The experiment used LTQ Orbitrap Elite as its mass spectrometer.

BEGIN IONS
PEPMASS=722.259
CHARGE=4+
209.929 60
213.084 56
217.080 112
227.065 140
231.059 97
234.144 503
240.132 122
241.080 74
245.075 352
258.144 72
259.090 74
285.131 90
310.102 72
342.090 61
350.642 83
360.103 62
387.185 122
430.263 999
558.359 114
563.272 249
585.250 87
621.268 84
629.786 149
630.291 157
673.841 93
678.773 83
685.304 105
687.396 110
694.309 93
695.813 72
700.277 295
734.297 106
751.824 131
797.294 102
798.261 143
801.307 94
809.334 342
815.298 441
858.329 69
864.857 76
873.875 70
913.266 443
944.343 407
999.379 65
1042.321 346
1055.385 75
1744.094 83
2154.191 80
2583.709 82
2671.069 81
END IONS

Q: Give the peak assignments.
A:
234.144 → y2
430.263 → y4
558.359 → y5
687.396 → y6
621.268 → y10^2
678.773 → y11^2
858.329 → y14^2
258.144 → b2
387.185 → b3
798.261 → b6
913.266 → b7
1042.321 → b8
629.786 → y11-H3PO4^2
694.309 → y12-H3PO4^2
734.297 → y12-H2O^2
751.824 → y13-H3PO4^2
809.334 → y14-H3PO4^2
873.875 → y15-H3PO4^2
240.132 → b2-H2O
585.250 → b5-H3PO4
700.277 → b6-H3PO4
350.642 → b6-H3PO4^2
815.298 → b7-H3PO4
944.343 → b8-H3PO4
217.080 → internal-ED-CO
227.065 → internal-ED-H2O
231.059 → internal-DD
241.080 → internal-EE-H2O
245.075 → internal-ED
259.090 → internal-EE
342.090 → internal-EDD-H2O
360.103 → internal-EDD
630.291 → y11-H3PO4^2+i

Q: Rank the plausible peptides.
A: {"KEES(+79.97)EDDEEDDEDES(+79.97)EEEKPVSK": "confident, 99%"}

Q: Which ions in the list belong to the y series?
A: y2, y4, y5, y6, y10, y11 and y14.

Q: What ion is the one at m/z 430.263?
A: The m/z 430.263 peak is y4, meaning the last 4 residues (PVSK), charge 1+.

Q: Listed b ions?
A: b2, b3, b6, b7 and b8.